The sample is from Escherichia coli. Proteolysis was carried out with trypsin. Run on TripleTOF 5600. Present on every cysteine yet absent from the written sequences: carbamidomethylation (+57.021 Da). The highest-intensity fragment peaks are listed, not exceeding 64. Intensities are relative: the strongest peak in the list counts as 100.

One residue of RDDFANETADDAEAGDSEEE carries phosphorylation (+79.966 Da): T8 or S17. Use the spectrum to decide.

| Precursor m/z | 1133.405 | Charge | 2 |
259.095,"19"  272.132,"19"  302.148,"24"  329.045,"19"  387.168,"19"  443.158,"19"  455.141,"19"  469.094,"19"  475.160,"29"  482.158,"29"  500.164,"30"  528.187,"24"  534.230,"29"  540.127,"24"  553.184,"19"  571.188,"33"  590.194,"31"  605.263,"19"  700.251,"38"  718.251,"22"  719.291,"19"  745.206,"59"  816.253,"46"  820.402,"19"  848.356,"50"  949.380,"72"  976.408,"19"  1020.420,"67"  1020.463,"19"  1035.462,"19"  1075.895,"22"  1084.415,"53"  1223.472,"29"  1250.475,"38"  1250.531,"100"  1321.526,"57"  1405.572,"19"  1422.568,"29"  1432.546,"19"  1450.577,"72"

The answer is S17, corresponding to RDDFANETADDAEAGDS(ph)EEE. y6 at 745.206, b9 at 1020.420 and b13 at 1450.577 will fit S17 but will not fit T8.

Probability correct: 99%
Peak annotations: 259.095: y2-H2O, 272.132: b2, 387.168: b3, 469.094: int GDS(ph)E, 475.160: y4-H3PO4, 534.230: b4, 590.194: y5-H3PO4, 605.263: b5, 718.251: y7-H3PO4, 745.206: y6, 848.356: b7, 1020.420: b9, 1084.415: prec-H3PO4++, 1250.475: b11, 1321.526: b12, 1422.568: a13, 1432.546: b13-H2O, 1450.577: b13